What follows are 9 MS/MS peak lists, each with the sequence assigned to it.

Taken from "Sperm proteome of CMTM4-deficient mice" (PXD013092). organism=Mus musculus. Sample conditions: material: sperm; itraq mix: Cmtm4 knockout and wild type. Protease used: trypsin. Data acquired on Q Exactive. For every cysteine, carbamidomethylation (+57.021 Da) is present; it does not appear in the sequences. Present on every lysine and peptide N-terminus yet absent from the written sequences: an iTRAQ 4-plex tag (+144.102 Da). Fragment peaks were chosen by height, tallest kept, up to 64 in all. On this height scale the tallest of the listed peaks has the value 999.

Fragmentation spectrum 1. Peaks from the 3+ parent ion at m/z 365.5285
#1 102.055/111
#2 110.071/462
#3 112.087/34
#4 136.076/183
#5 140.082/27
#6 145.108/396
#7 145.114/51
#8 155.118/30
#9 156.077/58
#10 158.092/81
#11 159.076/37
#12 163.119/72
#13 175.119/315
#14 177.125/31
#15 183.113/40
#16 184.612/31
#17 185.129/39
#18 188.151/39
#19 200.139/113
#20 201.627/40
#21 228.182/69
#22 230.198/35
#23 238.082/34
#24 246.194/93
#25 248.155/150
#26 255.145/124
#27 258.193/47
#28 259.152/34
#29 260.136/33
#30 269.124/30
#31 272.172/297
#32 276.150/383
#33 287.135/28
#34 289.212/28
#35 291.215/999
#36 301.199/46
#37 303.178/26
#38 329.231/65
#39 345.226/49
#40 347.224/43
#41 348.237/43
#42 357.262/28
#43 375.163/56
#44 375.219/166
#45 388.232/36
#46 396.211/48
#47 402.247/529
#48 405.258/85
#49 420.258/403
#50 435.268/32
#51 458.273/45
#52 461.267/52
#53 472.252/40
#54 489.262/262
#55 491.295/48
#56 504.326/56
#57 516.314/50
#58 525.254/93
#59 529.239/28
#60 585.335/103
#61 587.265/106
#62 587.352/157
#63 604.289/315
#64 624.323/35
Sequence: MVNDAEK, 99%
Elemental formula: C40[13C]6H79N11[15N]2O15S
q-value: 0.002
Precursor neutral mass: 1093.564 Da
Assignments:
y1 291.215
y2-18 402.247
y2 420.258
tag ion 145.108
b1 276.150
b4 604.289
b3 489.262
b2 375.219
a1 248.155
Imm-E 102.055
b4-17 587.265
a3 461.267
y3 491.295
a2 347.224
y2-18^2 201.627

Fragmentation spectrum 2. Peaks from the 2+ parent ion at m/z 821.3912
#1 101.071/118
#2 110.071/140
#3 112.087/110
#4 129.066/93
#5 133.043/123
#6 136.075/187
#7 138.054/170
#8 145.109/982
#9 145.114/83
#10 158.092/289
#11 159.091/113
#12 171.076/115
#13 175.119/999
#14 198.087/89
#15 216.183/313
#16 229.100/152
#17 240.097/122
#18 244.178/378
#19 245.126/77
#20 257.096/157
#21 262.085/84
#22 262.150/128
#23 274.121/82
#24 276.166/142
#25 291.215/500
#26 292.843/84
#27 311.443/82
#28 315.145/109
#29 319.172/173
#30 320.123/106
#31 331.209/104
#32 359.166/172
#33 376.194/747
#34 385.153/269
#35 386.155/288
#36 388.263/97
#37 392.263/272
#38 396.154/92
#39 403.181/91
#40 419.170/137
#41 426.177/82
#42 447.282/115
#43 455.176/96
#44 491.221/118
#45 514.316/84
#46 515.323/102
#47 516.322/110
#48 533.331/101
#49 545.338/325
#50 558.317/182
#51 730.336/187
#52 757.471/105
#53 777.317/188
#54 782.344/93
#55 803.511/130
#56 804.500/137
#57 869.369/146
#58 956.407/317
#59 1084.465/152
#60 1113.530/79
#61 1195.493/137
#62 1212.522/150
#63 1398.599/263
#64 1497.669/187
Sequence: VWQQSSYQDNSR, 99%
Elemental formula: C67[13C]3H104N21[15N]O24
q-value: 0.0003
Precursor neutral mass: 1640.768 Da
Assignments:
y1 175.119
tag ion 145.109
y3 376.194
b1 244.178
y8 956.407
a1 216.183
y1-17 158.092
y11 1398.599
Imm-Y 136.075
b3 558.317
y3-17 359.166
y9 1084.465
y10 1212.522
y7 869.369
y10-17 1195.493
y2 262.150
y4 491.221
Imm-Q 101.071
Imm-W 159.091
Imm-R-17 112.087
internal WQ 315.145
y6 782.344
y2-17 245.126

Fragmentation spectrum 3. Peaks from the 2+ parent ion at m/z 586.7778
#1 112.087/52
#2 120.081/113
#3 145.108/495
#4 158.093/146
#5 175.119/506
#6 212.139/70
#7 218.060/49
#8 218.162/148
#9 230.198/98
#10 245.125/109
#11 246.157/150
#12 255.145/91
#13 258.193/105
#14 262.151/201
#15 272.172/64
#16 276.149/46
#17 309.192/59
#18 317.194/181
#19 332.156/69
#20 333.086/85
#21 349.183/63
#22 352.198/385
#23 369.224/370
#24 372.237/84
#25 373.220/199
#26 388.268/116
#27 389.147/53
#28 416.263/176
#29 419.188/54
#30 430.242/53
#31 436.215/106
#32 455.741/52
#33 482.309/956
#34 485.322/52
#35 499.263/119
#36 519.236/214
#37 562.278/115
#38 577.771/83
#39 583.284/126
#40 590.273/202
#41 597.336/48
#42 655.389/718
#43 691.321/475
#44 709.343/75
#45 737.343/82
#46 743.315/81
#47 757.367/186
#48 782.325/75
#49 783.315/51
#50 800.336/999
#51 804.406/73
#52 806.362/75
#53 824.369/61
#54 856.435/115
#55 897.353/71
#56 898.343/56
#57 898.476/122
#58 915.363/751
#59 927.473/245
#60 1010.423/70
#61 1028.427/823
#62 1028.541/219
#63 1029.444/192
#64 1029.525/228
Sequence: LDGCFSSSR, 99%
Elemental formula: C45[13C]3H77N14[15N]O17S
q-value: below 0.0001
Precursor neutral mass: 1171.541 Da
Assignments:
y7 800.336
y8 915.363
y1 175.119
tag ion 145.108
b4 590.273
y2 262.151
b2 373.220
y1-17 158.093
y5 583.284
a4 562.278
Imm-F 120.081
y2-17 245.125
y4 436.215
b1 258.193
a1 230.198
internal DGC 333.086
precursor-18^2 577.771
b5 737.343
y6 743.315
a5 709.343
y7-18 782.325
b6-18 806.362
y8-18 897.353
y3-17 332.156
y3 349.183
b6 824.369
y8-17 898.343
y4-17 419.188
b3 430.242
Imm-R-17 112.087
y7-17 783.315

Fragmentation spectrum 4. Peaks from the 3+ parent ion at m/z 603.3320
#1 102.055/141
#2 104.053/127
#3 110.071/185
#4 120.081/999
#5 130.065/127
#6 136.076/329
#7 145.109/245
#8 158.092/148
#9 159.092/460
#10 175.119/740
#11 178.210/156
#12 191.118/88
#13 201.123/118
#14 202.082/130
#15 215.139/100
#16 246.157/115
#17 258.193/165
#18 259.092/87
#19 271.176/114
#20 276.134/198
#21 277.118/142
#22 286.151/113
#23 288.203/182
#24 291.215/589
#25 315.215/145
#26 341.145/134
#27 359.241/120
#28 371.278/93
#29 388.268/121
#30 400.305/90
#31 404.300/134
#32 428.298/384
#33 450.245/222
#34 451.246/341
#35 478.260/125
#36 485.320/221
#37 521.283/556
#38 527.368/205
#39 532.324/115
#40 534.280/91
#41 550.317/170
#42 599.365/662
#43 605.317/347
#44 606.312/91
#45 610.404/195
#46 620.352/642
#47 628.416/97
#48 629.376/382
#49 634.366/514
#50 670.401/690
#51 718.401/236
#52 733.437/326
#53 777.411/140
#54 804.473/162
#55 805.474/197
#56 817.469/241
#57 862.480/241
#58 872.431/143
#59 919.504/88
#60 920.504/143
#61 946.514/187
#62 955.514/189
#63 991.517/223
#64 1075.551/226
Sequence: LLNNAFEELVAFQR, 99%
Elemental formula: C80[13C]3H130N21[15N]O23
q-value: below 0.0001
Precursor neutral mass: 1806.974 Da
Assignments:
Imm-F 120.081
y1 175.119
b5 670.401
b4 599.365
y5 620.352
y4 521.283
y10^2 605.317
y6 733.437
tag ion 145.109
b6 817.469
y7 862.480
b8 1075.551
y8 991.517
y3 450.245
b3 485.320
internal FQ 276.134
b7 946.514
b1 258.193
y1-17 158.092
internal FE 277.118
Imm-E 102.055
y2-17 286.151
b2 371.278
internal EE 259.092

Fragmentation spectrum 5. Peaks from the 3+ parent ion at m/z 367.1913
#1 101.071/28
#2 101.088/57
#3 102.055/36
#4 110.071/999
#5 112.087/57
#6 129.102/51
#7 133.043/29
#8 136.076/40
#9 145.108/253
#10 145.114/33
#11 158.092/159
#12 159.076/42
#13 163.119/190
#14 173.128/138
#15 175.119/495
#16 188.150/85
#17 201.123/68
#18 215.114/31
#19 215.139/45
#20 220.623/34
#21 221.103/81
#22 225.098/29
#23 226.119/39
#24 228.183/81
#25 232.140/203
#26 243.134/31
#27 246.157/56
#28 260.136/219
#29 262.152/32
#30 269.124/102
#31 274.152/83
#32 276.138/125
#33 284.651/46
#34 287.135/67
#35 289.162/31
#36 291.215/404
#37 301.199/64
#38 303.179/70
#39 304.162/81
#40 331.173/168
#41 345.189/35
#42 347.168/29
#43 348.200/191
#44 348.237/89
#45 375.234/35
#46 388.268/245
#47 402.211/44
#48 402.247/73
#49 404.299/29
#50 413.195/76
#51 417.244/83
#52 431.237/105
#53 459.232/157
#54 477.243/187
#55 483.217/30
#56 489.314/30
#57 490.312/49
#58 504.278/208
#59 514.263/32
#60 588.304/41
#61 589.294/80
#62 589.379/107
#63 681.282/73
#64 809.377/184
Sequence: DAQHSLER, 99%
Elemental formula: C42[13C]3H74N15[15N]O16
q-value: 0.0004
Precursor neutral mass: 1098.552 Da
Assignments:
Imm-H 110.071
y1 175.119
tag ion 145.108
b1 260.136
y4 504.278
a1 232.140
b2 331.173
y1-17 158.092
b3 459.232
internal SL-28 173.128
a3 431.237
y3 417.244
y2 304.162
a2 303.179
internal SL 201.123
y2-17 287.135
Imm-R-17 112.087
internal LE-28 215.139
Imm-E 102.055
internal LE 243.134
internal HS 225.098
Imm-Q 101.071

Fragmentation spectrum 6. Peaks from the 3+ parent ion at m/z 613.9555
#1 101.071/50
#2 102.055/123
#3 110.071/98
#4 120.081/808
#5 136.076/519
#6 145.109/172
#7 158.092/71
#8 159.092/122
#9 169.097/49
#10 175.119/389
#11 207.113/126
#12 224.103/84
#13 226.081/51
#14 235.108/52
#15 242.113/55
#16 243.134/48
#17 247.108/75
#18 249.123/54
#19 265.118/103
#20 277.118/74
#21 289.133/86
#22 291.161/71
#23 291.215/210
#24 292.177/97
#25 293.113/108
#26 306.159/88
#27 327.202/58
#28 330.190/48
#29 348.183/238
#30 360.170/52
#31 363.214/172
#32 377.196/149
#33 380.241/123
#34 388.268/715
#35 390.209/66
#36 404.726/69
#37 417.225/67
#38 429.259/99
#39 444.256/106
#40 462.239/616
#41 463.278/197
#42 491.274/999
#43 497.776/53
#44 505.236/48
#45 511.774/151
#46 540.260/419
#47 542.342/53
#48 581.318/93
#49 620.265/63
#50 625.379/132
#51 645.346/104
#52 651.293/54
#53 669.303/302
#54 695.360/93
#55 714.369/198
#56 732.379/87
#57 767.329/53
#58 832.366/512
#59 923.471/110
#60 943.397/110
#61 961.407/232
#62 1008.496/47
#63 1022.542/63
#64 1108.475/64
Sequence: FAQPGSFEYEYAMR, 99%
Elemental formula: C82[13C]3H118N19[15N]O24S
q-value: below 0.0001
Precursor neutral mass: 1838.845 Da
Assignments:
b3 491.274
Imm-F 120.081
Imm-Y 136.076
y6 832.366
y4 540.260
y1 175.119
y5 669.303
y7 961.407
b6-18 714.369
a3 463.278
b2 363.214
tag ion 145.109
y3 377.196
internal SF-28 207.113
Imm-E 102.055
y7-18 943.397
internal EY 293.113
b5 645.346
internal EY-28 265.118
b1 292.177
y2 306.159
b6 732.379
y2-17 289.133
internal PGS-18 224.103
internal FE 277.118
y1-17 158.092
y8 1108.475
internal PGS 242.113
y5-18 651.293
internal FE-28 249.123
internal SF 235.108
y3-17 360.170
Imm-Q 101.071
b8 1008.496

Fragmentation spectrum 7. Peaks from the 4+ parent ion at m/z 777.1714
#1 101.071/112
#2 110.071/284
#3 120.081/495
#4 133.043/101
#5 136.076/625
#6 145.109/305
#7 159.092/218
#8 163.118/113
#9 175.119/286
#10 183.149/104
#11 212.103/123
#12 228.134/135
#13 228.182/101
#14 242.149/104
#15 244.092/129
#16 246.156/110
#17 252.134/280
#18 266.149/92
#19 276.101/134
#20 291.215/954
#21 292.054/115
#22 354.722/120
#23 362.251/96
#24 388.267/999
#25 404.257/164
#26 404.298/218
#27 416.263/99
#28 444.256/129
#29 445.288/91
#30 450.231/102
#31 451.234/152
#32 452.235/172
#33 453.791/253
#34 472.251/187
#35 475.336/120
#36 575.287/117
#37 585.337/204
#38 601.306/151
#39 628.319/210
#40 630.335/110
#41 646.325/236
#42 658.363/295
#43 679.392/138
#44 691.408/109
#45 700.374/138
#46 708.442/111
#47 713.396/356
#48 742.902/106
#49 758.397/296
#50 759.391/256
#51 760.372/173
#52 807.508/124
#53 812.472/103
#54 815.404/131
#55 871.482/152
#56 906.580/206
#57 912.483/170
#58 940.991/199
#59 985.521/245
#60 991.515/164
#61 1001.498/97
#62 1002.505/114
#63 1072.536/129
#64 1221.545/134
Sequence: TPEIQVQALTGPNQGITEILMNRPNAR, 90%
Elemental formula: C130[13C]3H225N40[15N]O42S
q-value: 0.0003
Precursor neutral mass: 3104.656 Da
Assignments:
b5 713.396
tag ion 145.109
y1 175.119
b4 585.337
y17^2 940.991
b3 472.251
y16^2 912.483
y18^2 991.515
a3 444.256
Imm-Q 101.071
b1 246.156
y13^2 742.902
b6 812.472

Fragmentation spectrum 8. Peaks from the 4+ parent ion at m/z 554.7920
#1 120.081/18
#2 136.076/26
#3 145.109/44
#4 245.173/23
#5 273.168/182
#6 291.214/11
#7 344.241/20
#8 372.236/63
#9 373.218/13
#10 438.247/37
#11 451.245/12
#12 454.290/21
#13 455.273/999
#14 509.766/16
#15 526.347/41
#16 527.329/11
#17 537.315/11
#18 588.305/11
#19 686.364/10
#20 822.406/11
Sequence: DIPFSAIYFPVYAHCK, 90%
Elemental formula: C101[13C]6H154N22[15N]2O25S
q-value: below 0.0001
Precursor neutral mass: 2215.139 Da
Assignments:
tag ion 145.109
Imm-Y 136.076
Imm-F 120.081
y7^2 509.766
b2 373.218
y2 451.245
y5 822.406
y3 588.305
y1 291.214
b5-18 686.364

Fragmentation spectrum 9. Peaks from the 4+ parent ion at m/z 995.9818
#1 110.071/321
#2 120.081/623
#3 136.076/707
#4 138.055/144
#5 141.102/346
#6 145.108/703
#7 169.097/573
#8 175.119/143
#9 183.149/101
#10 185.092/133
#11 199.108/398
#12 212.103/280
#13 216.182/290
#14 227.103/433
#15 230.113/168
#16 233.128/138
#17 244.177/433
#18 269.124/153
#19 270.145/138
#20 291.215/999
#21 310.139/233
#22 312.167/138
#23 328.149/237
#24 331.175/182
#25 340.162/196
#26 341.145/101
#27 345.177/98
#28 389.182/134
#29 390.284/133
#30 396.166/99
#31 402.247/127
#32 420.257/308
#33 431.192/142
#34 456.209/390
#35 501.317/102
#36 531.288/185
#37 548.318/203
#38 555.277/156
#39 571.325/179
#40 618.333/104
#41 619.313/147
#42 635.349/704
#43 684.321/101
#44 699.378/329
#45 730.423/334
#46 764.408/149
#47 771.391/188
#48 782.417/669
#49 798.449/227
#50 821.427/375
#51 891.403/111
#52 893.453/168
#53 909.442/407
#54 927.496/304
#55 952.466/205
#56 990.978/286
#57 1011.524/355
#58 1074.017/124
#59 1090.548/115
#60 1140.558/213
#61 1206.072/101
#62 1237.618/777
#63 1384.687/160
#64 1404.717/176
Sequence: VPTEQVEYSQVHFEYPSYTPAFPETQFSQEK, 99%
Elemental formula: C178[13C]6H262N40[15N]2O57
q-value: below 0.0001
Precursor neutral mass: 3979.898 Da
Assignments:
y1 291.215
y9 1237.618
Imm-Y 136.076
y4 635.349
tag ion 145.108
y5 782.417
Imm-F 120.081
internal PA 169.097
b1 244.177
internal PE 227.103
b14^2 909.442
internal PT 199.108
internal PTEQ 456.209
y7 1011.524
internal PA-28 141.102
b5 699.378
Imm-H 110.071
y2 420.257
b7 927.496
a1 216.182
b15^2 990.978
internal TQ-18 212.103
internal PTE 328.149
internal PTE-18 310.139
b6 798.449
y8 1140.558
y15^2 952.466
y3 548.318
b12^2 771.391
y3-17 531.288
b4 571.325
b11 1404.717
internal TQ 230.113
y6-17 893.453
y10 1384.687
internal PTEQV 555.277
y5-18 764.408
y9^2 619.313
internal TPA 270.145
internal PS 185.092
y2-18 402.247
b17-18^2 1074.017
b8 1090.548
internal PTEQVE 684.321
b19-18^2 1206.072